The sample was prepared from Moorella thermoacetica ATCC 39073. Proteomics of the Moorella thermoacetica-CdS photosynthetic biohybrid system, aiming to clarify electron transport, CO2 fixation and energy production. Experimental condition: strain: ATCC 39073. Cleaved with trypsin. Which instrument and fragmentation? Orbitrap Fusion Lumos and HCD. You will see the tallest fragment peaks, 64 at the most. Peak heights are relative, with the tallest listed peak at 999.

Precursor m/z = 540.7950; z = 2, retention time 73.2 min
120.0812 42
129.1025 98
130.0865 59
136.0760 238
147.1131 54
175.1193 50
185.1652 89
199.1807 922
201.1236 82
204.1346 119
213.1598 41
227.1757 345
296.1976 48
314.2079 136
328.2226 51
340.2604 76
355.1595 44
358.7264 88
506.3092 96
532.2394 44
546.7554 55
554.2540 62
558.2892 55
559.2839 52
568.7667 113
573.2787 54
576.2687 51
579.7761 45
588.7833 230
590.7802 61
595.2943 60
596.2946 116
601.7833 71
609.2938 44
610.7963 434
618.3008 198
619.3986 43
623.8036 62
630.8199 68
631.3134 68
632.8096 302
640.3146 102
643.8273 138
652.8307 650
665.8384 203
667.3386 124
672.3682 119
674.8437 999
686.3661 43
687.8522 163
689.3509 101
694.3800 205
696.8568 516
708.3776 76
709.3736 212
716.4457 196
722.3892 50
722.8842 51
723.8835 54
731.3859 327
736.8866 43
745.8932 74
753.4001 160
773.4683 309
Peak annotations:
y1 +R	175.1193
y4 +FLA	506.3092
y5 +L	619.3986
y6 +P	716.4457
y6++	358.7264
y7 +G	773.4683
Imm-F	120.0812
Imm-Y	136.0760
Match: SGYGPLFLAR
Est. probability: 0.85
Runners-up: other, 0.15
Matched intensity: 11% | Bonds covered: 5 of 9 | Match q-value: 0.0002 | Precursor neutral mass: 1079.575 Da | Termini: one end was not made by the enzyme